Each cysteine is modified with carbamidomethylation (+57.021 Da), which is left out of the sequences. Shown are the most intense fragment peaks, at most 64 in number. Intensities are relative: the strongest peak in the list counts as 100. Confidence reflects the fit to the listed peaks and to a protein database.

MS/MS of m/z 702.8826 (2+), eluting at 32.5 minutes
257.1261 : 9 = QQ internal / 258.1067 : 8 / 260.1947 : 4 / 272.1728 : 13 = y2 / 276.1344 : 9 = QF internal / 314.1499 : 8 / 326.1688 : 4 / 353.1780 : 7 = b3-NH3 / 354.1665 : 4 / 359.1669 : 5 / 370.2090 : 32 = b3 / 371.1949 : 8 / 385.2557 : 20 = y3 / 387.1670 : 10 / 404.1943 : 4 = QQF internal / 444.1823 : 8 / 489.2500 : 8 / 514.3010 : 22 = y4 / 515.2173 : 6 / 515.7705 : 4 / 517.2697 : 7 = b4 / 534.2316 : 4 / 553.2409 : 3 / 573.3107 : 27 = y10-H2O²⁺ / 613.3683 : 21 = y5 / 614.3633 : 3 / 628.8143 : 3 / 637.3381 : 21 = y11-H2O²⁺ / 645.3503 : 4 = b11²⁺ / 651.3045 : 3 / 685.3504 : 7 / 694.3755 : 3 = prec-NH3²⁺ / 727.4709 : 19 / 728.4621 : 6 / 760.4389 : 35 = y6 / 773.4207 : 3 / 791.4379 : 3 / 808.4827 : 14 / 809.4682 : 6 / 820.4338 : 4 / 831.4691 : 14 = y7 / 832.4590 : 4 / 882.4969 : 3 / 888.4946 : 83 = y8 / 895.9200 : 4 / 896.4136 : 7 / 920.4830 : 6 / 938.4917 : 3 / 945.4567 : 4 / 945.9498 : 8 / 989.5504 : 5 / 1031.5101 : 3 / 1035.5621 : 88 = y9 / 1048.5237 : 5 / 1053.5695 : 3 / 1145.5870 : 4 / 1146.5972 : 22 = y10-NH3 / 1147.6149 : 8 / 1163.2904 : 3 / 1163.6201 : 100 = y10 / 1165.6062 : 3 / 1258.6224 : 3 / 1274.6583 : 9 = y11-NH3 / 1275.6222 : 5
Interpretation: LQQFGAFVELRP
Estimated confidence: 0.99
PTMs: none | Molecular formula: C66H101N17O17 | Species: Myxococcus xanthus | Observed mass: 1403.751 Da | Residues whose order the peaks leave open: L1-Q2

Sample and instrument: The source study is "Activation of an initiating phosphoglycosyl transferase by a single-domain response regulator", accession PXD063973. Sample species: Myxococcus xanthus DK 1622. Conditions of this sample: strain: DK1622 background; material: cells. Proteolysis: trypsin. The instrument in this experiment was Orbitrap Exploris 480; ions were fragmented by HCD.